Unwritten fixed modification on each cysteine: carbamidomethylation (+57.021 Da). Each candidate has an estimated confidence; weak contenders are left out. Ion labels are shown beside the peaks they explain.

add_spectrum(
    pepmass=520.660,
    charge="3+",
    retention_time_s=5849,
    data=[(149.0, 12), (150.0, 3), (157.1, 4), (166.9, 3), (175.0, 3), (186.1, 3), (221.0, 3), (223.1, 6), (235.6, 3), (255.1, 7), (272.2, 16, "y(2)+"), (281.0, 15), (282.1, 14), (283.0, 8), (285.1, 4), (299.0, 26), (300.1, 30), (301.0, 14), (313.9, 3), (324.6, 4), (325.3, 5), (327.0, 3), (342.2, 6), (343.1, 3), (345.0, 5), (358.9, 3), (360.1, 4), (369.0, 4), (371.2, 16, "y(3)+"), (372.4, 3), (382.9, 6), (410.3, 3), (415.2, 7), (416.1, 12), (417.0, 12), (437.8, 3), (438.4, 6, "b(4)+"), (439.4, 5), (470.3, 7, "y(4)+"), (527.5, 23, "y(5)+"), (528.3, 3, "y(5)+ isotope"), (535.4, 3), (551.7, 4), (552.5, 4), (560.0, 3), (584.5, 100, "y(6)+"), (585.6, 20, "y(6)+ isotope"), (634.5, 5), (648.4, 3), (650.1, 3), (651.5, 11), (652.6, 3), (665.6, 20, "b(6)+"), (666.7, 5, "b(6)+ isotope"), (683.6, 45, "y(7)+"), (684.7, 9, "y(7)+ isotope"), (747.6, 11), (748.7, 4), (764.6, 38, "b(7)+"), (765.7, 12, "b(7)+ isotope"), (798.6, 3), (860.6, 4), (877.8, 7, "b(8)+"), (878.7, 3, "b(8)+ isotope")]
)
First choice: IPLNLNVLVGGVVPR - 99%
PTMs: none
Elemental formula: C72H126N20O18
Share of listed intensity explained: 51%
Bond coverage: 9 of 14
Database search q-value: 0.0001
Taxon: Methylorubrum extorquens

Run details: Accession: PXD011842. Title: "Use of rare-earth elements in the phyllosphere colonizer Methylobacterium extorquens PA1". The analysed material came from Methylorubrum extorquens PA1. Sample details: strain: PA1; material: bacterial cells. Proteins were subjected to digestion with trypsin. Peptides were fragmented with HCD and the spectra were recorded on Orbitrap Fusion. Fragment tolerance: 0.5 m/z.